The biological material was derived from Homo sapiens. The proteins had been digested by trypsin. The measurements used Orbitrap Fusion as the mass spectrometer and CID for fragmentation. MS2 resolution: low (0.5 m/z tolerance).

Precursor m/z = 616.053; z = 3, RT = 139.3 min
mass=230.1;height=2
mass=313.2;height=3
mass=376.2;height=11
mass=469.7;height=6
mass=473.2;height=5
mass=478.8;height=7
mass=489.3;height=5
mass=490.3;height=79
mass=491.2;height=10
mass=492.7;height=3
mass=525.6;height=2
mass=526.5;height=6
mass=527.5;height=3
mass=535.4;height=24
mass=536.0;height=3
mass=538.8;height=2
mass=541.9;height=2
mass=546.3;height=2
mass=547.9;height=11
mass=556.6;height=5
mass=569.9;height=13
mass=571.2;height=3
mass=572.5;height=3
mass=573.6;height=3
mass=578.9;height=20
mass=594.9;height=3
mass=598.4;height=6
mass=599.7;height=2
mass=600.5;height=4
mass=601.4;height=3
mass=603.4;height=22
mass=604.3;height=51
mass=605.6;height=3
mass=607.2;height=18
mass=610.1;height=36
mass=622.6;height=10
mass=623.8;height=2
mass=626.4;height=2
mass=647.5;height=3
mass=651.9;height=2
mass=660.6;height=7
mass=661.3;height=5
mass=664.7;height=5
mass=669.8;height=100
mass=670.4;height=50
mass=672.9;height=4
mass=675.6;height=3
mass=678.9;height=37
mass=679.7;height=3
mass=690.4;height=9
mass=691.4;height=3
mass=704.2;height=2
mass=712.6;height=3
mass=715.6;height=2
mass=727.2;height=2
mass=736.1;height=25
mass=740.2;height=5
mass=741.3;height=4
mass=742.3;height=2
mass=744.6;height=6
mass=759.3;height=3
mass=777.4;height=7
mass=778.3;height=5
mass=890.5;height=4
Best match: K[TMT6plex]GDVLTLLSSINK[TMT6plex] (80%); else [TMT6plex]-KGDVLTLLSSINK[TMT6plex] (10%)
The site of the modification is ambiguous.
Measured neutral mass: 1845.137 Da
Interpreted peaks (top candidate): b11-H2O++ (669.8) | y2 (490.3) | b11++ (678.9) | p-H2O+++ (610.1) | b12++ or y12-H2O++ (736.1) | b8++ (535.4) | y3 (603.4) | b9++ (578.9) | b9-H2O++ (569.9) | y1 (376.2) | y2 isotope (491.2) | b10++ (622.6) | y4 (690.4) | b7++ (478.8) | y5 (777.4) | y2-NH3 (473.2) | y6 (890.5) | y4 isotope (691.4)